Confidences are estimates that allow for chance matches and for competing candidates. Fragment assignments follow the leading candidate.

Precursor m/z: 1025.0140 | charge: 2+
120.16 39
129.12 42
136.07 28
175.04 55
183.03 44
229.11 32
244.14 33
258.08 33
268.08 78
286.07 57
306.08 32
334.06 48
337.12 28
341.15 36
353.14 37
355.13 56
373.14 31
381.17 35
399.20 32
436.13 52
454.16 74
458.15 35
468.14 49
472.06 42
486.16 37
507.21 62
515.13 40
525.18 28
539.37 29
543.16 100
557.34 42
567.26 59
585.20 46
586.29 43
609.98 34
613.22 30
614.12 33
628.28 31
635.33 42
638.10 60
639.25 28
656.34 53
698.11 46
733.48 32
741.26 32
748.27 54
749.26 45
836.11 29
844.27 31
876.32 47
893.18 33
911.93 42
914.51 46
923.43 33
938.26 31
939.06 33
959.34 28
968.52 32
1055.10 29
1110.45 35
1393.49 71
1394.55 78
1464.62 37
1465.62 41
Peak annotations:
  175.04 y(1) +R
  306.08 y(2) +M
  507.21 y(4) +NS
  635.33 y(5) +Q
  748.27 y(6) +L
  876.32 y(7) +Q
  1110.45 y(9) +SF
  1393.49 y(11) +PW
  1464.62 y(12) +A
  968.52 y(17)^2
  399.20 b(4)
  486.16 b(5) +S
  585.20 b(6) +V
  656.34 b(7) +A
  959.34 y(17)-H2O^2
  381.17 b(4)-H2O
  468.14 b(5)-H2O
  567.26 b(6)-H2O
  183.03 a(2)
  120.16 imm. F
  1465.62 y(12) iso1
Proposed peptides:
* LPSTSVAPWSFQLQNSMR | 99%
Molecular formula: C91H141N25O27S
Precursor mass error: -0.7 ppm
Matched intensity: 34%
Bonds covered: 12 of 17
Protein match: GIGYF family protein Gyf (Gyf, Q7KQM6)
Position in protein: 1165-1182
Neutral mass: 2048.013 Da
Residues the ladder does not order: P2-T4, P8-W9, S10-F11, N15-S16

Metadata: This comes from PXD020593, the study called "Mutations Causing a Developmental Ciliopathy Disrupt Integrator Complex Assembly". The study's record names Drosophila melanogaster and Homo sapiens. Enzyme used for proteolysis: trypsin. The mass spectrometer used for acquisition was Orbitrap Fusion. Low-resolution MS/MS; allow 0.5 m/z on fragment masses.